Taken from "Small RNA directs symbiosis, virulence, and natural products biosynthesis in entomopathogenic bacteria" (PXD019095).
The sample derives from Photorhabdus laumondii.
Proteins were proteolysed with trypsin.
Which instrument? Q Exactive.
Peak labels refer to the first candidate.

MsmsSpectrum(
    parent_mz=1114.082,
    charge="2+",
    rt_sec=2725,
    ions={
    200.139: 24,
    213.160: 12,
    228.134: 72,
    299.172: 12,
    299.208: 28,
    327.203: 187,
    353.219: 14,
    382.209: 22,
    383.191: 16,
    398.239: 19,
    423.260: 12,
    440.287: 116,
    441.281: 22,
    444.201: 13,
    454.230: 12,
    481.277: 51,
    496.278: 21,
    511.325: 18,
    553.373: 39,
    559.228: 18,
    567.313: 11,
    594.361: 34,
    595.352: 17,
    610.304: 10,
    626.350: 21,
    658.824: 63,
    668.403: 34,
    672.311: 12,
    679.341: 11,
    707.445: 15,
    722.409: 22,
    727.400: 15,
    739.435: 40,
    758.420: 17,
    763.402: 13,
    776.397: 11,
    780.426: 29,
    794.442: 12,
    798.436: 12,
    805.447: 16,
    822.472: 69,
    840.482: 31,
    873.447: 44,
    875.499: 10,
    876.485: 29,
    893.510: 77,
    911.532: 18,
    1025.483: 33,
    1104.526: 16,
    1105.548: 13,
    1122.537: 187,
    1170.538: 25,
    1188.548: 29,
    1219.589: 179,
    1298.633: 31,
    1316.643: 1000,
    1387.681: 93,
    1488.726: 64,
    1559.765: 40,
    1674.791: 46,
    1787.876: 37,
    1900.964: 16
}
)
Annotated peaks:
y3 +C[+57.0215]HK 444.201
y4 +D 559.228
y5 +I 672.311
y8 +PQQ 1025.483
y9 +P 1122.537
y10 +P 1219.589
y10(2+) 610.304
y11 +P 1316.643
y11(2+) 658.824
y12 +A 1387.681
y13 +T 1488.726
y14 +A 1559.765
y15 +D 1674.791
y16 +L 1787.876
y17 +I 1900.964
b2 +NL 228.134
b3 +V 327.203
b4 +I 440.287
b5 +L 553.373
b6 +D 668.403
b7 +A 739.435
b8 +T 840.482
y9-H2O 1104.526
y11-H2O 1298.633
b4-NH3 423.260
b7-NH3 722.409
b8-H2O 822.472
b9-H2O 893.510
a2 200.139
a3 299.208
internal-LV 213.160
internal-PPQQID 679.341
Matches:
* NLVILDATAPPPPQQIDC[+57.0215]HK 0.99
Modifications: carbamidomethylation on C18
Chemical formula: C98H159N27O30S
Calculated mass: 2226.1467 Da
Matched intensity: 81%
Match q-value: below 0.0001
Protein match: 3-mercaptopyruvate sulfurtransferase (sseA, A0A6L9JHC4)
Residues: 20-39
Taxon: Photorhabdus laumondii
Precursor neutral mass: 2226.149 Da